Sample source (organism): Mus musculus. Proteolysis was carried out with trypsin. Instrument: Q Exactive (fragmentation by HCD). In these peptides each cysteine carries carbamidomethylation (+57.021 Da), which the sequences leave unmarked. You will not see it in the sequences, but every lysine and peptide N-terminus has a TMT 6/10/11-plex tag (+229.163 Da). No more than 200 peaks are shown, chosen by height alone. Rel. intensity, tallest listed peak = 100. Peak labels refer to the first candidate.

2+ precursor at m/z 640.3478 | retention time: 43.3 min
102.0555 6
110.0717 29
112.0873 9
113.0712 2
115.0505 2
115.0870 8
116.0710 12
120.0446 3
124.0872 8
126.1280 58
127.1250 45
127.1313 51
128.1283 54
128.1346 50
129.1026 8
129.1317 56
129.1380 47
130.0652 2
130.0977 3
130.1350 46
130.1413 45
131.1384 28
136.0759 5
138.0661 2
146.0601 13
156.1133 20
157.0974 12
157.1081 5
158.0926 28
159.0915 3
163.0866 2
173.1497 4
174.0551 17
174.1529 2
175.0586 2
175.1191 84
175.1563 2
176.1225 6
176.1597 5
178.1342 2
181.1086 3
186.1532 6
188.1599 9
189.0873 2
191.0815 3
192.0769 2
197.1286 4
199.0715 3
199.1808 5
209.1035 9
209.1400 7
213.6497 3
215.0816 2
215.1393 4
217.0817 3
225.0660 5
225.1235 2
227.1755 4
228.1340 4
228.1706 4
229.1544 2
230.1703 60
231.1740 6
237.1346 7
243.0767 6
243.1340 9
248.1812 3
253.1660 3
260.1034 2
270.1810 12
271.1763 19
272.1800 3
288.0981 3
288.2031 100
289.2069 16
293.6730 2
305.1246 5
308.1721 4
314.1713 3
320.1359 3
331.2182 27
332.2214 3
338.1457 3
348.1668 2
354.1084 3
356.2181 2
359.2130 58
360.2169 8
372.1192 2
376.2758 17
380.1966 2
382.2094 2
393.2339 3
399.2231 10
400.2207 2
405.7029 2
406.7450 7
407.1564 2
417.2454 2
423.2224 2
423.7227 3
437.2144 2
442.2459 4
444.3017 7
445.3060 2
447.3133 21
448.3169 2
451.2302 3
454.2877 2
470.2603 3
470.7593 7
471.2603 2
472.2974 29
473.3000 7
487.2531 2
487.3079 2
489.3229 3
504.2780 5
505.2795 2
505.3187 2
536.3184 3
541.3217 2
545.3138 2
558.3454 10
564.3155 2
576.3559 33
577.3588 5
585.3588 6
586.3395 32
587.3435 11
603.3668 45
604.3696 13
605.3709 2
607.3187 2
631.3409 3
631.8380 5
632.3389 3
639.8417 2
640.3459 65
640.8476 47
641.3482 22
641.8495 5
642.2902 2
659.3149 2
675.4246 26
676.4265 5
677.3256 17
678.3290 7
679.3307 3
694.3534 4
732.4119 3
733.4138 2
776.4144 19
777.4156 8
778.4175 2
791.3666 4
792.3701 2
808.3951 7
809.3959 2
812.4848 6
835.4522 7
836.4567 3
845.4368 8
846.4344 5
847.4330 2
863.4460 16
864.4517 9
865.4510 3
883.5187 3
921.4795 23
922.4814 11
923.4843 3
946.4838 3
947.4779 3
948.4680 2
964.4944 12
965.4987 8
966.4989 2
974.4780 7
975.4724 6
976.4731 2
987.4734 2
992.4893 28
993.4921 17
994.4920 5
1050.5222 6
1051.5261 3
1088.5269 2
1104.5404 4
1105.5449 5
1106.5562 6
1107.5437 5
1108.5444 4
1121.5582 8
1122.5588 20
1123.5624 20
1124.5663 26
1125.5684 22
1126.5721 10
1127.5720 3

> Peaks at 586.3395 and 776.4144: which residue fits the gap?
A gap of 190.0749 fits tryptophan (W) with oxidation to kynurenine, residue mass 190.0742.

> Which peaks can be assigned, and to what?
288.2031 is y2 | 175.1191 is y1 | 640.3459 is precursor(2+) | 230.1703 is whole tag | 126.1280 is reporter ion | 359.2130 is b1 | 129.1317 is reporter ion | 128.1283 is reporter ion | 127.1313 is reporter ion | 128.1346 is reporter ion | 640.8476 is precursor(2+) M+1 | 129.1380 is reporter ion | 130.1350 is reporter ion | 130.1413 is reporter ion | 127.1250 is reporter ion | 586.3395 is b3 | 472.2974 is b2 | 992.4893 is b6 | 131.1384 is reporter ion | 158.0926 is y1-NH3 | 331.2182 is a1 | 921.4795 is y7 | 641.3482 is precursor(2+) M+2 | 271.1763 is y2-NH3 | 776.4144 is b4 | 677.3256 is y5-NH3 | 993.4921 is b6 M+1 | 863.4460 is b5 | 289.2069 is y2 M+1 | 964.4944 is a6 | 922.4814 is y7 M+1 | 587.3435 is b3 M+1 | 558.3454 is a3 | 864.4517 is b5 M+1 | 112.0873 is imm. R-NH3 | 243.1340 is internal EL | 777.4156 is b4 M+1 | 360.2169 is b1 M+1 | 845.4368 is b5-H2O | 965.4987 is a6 M+1 | 444.3017 is a2 | 835.4522 is a5 | 678.3290 is y5-NH3 M+1 | 473.3000 is b2 M+1 | 974.4780 is b6-H2O | 808.3951 is y6 | 176.1225 is y1 M+1 | 231.1740 is whole tag M+1 | 102.0555 is imm. E | 157.1081 is y1-H2O | 305.1246 is internal NW[Trp->Kynurenin] | 504.2780 is y4 | 641.8495 is precursor(2+) M+3 | 994.4920 is b6 M+2 | 631.8380 is precursor-NH3(2+) | 846.4344 is b5-H2O M+1 | 215.1393 is internal EL-CO | 694.3534 is y5 | 228.1340 is internal LN | 791.3666 is y6-NH3 | 272.1800 is y2-NH3 M+1 | 632.3389 is precursor-NH3(2+) M+1 | 923.4843 is y7 M+2 | 332.2214 is a1 M+1 | 631.3409 is precursor-H2O(2+) | 836.4567 is a5 M+1 | 217.0817 is internal SE | 159.0915 is imm. W | 679.3307 is y5-NH3 M+2 | 865.4510 is b5 M+2 | 199.0715 is internal SE-H2O | 505.2795 is y4 M+1 | 454.2877 is b2-H2O | 417.2454 is y3 | 809.3959 is y6 M+1 | 778.4175 is b4 M+2 | 400.2207 is y3-NH3 | 445.3060 is a2 M+1 | 966.4989 is a6 M+2 | 407.1564 is internal W[Trp->Kynurenin]SE | 225.1235 is internal EL-H2O | 847.4330 is b5-H2O M+2 | 792.3701 is y6-NH3 M+1 | 487.2531 is y4-NH3 | 189.0873 is internal SE-CO

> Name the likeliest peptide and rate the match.
- ELNW[Trp->Kynurenin]SELR	0.90

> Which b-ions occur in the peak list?
b1, b2, b3, b4, b5 and b6.

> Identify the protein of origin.
Glycerol-3-phosphate dehydrogenase, mitochondrial (Gpd2, Q64521), residues 580 to 587.